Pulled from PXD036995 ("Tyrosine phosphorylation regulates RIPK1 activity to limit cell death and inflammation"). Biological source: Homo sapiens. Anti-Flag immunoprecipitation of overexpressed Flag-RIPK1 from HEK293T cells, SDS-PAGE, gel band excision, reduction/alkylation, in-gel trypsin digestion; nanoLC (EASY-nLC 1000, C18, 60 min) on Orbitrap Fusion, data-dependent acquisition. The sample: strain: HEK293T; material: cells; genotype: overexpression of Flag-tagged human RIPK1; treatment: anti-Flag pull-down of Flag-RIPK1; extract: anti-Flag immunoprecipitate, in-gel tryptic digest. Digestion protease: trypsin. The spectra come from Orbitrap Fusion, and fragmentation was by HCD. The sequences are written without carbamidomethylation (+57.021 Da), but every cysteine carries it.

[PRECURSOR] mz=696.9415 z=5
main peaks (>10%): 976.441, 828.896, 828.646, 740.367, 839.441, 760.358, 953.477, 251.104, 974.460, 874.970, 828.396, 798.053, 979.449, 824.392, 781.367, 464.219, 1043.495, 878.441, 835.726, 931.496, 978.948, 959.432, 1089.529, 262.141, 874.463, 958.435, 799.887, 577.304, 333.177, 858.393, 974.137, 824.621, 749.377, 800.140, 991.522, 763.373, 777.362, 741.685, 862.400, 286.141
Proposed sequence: GIDFKEDGNILGHKLEYNYN[-17.0265]SHNVYIMADK
Est. probability: 20%
Also possible: GIDFKEDGNILGHKLEYN[-17.0265]YNSHNVYIMADK (20%); something unlisted (60%)
The peaks do not settle the modification site.
Identified fragments, assuming the first:
* 976.441 = b9
* 740.367 = y6
* 839.441 = y7
* 760.358 = y19^3+
* 953.477 = y8
* 798.053 = y20^3+
* 979.449 = y16^2+ isotope
* 464.219 = y4
* 978.948 = y16^2+
* 959.432 = b9-18 isotope
* 1089.529 = b10
* 262.141 = y2
* 958.435 = b9-18
* 577.304 = y5
* 333.177 = y3
* 862.400 = b8
* 286.141 = b3